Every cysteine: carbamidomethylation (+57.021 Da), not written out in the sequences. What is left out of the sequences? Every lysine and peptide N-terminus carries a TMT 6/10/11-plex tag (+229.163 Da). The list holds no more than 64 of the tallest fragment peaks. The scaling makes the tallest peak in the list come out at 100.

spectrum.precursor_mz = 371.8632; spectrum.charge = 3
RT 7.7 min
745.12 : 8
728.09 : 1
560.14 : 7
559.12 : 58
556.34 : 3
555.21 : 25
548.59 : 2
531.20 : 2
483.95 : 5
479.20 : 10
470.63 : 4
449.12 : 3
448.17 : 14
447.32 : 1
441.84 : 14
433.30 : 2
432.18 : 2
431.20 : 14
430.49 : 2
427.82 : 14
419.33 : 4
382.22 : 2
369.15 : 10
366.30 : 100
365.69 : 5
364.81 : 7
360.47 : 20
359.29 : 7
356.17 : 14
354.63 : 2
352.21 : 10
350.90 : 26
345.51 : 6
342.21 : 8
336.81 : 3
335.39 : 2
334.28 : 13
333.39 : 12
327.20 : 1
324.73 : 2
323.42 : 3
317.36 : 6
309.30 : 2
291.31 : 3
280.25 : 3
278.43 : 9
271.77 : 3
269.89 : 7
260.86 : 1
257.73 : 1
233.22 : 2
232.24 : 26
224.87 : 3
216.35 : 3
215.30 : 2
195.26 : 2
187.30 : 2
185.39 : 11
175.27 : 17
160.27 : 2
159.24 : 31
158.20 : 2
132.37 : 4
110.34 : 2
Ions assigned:
* 175.27 = y1
* 232.24 = y2
* 369.15 = y3
* 185.39 = y3++
* 555.21 = y4
* 278.43 = y4++
* 342.21 = y5++
* 431.20 = b2
* 559.12 = b3
* 441.84 = b5++
* 352.21 = y3-NH3
* 159.24 = immonium W
* 432.18 = b2 isotope
* 556.34 = y4 isotope
* 560.14 = b3 isotope
What it could be:
- SNQWHGR, confident
Modifications: only the fixed ones; Elemental formula: C45[13C]4H73N16[15N]O13; Calculated monoisotopic mass: 1112.5678 Da; Error: -0.1 ppm; Share of listed intensity explained: 42%; Bond coverage: 5 of 6; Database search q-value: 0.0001; Organism: Mus musculus; Precursor neutral mass: 1112.568 Da; Residues the ladder does not order: S1-N2

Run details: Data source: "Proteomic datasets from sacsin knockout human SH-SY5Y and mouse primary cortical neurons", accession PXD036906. Organism of origin: Mus musculus. Proteolysis was carried out with trypsin. MS/MS fragmentation: CID. Fragment tolerance: 0.5 m/z.